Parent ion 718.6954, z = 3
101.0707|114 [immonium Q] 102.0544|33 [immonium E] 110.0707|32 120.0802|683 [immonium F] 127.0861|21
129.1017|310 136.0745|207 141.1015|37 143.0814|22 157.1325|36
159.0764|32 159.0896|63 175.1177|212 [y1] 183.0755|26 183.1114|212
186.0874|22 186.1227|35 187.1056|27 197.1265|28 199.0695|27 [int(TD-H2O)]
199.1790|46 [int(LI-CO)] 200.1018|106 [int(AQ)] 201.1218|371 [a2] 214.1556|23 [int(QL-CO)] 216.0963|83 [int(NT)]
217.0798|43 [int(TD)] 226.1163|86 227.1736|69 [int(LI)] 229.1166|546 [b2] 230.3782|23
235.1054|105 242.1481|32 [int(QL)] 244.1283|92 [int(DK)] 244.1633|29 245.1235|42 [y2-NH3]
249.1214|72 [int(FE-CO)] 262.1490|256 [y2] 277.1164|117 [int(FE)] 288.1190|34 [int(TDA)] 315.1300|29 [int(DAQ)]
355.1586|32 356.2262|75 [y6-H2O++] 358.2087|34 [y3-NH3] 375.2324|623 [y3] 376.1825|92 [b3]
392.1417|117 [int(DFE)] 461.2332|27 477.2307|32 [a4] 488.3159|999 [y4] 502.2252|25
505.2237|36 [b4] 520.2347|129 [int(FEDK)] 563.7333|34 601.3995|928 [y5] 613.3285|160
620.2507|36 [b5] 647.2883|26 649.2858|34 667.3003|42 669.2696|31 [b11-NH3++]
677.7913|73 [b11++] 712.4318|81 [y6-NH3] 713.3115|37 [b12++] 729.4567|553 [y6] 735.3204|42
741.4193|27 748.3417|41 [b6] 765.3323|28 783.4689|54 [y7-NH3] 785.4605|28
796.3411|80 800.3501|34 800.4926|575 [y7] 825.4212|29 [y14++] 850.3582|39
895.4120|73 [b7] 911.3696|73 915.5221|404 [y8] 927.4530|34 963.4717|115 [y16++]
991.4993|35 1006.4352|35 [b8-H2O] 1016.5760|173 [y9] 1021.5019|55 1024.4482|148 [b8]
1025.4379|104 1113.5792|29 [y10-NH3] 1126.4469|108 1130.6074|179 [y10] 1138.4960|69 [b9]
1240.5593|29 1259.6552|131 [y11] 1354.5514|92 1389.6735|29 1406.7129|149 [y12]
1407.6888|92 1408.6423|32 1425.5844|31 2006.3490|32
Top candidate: LDFEDKFENTDAQLILSR, probability 99%
Mods: none | Molecular formula: C95H148N24O33 | Precursor error: +0.1 ppm | Backbone bonds with an ion: 16 of 17 | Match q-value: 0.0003 | Source protein: Bifunctional protein HldE (hldE, A5F5J2) | Organism: Vibrio cholerae | Observed mass: 2153.064 Da | Stretches of unproven order: L1-D2

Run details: Organism(s): Vibrio cholerae O1 biovar El Tor str. N16961. Experimental condition: material: cell lysate immunoprecipitate; genotype: wild type with empty vector control; treatment: anti-FLAG pull-down; medium: LB; time: mid-log phase. Peptides were produced with trypsin as the protease. Spectra were recorded on Q Exactive Plus using HCD fragmentation.